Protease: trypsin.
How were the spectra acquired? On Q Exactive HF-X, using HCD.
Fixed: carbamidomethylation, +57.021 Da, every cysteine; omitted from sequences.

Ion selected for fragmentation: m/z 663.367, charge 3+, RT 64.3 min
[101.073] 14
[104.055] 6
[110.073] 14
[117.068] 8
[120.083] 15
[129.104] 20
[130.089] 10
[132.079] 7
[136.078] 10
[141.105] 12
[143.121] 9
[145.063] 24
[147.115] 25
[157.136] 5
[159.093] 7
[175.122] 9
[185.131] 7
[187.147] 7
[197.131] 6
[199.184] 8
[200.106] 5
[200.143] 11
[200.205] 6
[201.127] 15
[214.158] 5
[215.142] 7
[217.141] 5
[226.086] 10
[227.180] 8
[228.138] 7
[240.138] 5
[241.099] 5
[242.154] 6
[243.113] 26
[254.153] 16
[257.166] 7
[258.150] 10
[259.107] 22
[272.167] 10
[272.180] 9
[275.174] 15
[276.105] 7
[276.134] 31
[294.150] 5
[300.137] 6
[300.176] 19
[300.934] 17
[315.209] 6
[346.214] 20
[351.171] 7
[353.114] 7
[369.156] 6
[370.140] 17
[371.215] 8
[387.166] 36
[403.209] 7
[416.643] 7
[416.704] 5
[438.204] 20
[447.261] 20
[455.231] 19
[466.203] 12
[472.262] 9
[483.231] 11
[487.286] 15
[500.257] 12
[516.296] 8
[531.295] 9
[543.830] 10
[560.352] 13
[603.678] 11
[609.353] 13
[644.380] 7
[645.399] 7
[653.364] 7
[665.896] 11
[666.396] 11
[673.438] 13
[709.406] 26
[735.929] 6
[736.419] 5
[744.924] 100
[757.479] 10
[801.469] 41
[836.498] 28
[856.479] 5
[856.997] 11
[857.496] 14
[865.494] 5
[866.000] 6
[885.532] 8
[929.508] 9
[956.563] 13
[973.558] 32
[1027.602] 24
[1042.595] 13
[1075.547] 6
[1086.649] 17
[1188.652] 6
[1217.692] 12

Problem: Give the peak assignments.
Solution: 101.073 is imm(Q); 104.055 is imm(M); 110.073 is imm(H); 117.068 is a2+; 129.104 is y1-H2O+; 130.089 is y1-NH3+; 136.078 is imm(Y); 145.063 is b2+; 147.115 is y1+; 157.136 is internal IA-CO; 185.131 is internal IA; 187.147 is internal LT-CO; 197.131 is internal LT-H2O; 199.184 is internal LL-CO; 200.106 is internal AQ; 201.127 is internal SL; 214.158 is internal QI-CO; 215.142 is internal LT; 227.180 is internal LL; 241.099 is b3-H2O+; 242.154 is internal QI; 243.113 is internal NQ; 257.166 is y2-H2O+; 258.150 is y2-NH3+; 259.107 is b3+; 272.167 is y5-NH3++; 275.174 is y2+; 300.137 is internal GNQ; 346.214 is y3+; 369.156 is b4-H2O+; 370.140 is b4-NH3+; 387.166 is b4+; 403.209 is internal ASLM; 447.261 is y4+; 483.231 is b5-NH3+; 487.286 is y8++; 500.257 is b5+; 543.830 is y9++; 560.352 is y5+; 609.353 is y10++; 665.896 is y11++; 666.396 is y11++ M+1; 673.438 is y6+; 709.406 is y12++; 735.929 is y13-H2O++; 736.419 is y13-NH3++; 744.924 is y13++; 801.469 is y14++; 836.498 is y7+; 865.494 is y15++; 866.000 is y15++ M+1; 973.558 is y8+; 1086.649 is y9+; 1217.692 is y10+

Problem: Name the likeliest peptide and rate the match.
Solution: SGNQIASLMLHYLLTAQK (0.99)